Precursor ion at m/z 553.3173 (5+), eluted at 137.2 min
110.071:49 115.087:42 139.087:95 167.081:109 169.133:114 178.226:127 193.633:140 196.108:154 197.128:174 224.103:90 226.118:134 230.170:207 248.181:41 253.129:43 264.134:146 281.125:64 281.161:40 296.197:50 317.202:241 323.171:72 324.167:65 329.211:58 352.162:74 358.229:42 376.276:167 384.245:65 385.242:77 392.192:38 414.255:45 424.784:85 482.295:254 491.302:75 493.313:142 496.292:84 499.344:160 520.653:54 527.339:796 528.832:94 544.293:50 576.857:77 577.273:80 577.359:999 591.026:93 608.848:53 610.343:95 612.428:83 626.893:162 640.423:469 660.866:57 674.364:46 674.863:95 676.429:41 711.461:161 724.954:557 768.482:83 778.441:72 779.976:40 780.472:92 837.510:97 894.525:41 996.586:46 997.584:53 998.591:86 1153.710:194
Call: [TMT6plex]-SPLLAGGS[Phospho]PPQPVVPAHK[TMT6plex]DK[TMT6plex] (0.99)
Mods: a TMT 6/10/11-plex tag on the N-terminus, phosphorylation on S8, a TMT 6/10/11-plex tag on K18 and a TMT 6/10/11-plex tag on K20 | Mass error: +0.0 ppm | Protein match: Nucleoporin NUP35 (Nup35, Q8R4R6) | Protein positions: 66-85
Fragment assignments:
* 376.276 = y1
* 491.302 = y2
* 424.784 = y3²⁺
* 493.313 = y4²⁺
* 329.211 = y4³⁺
* 528.832 = y5²⁺
* 1153.710 = y6
* 577.359 = y6²⁺
* 385.242 = y6³⁺
* 626.893 = y7²⁺
* 676.429 = y8²⁺
* 724.954 = y9²⁺
* 837.510 = y11²⁺
* 591.026 = y12³⁺
* 317.202 = b1
* 414.255 = b2
* 527.339 = b3
* 640.423 = b4
* 711.461 = b5
* 768.482 = b6
* 779.976 = y10-H2O²⁺
* 780.472 = y10-NH3²⁺
* 894.525 = b8-H3PO4
* 499.344 = a3
* 612.428 = a4
* 169.133 = int. PV-CO
* 197.128 = int. PV
* 226.118 = int. PQ
* 296.197 = int. PVV
* 323.171 = int. PPQ
* 778.441 = int. PAHK[TMT6plex]D
* 110.071 = imm H
* 230.170 = cleaved tag

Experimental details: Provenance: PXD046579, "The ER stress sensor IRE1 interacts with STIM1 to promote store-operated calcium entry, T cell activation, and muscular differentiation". In terms of species, the sample is from Mus musculus. Conditions of this sample: strain: mouse embryonic fibroblasts; material: cells; medium: 25 mM glucose medium; extract: Fe-NTA phosphopeptide enrichment; mixed genotypes: IRE1 knockout and IRE1 knockout with IRE1-HA re-expression. Digestion enzyme: trypsin. Which instrument and fragmentation? Orbitrap Fusion Lumos and HCD.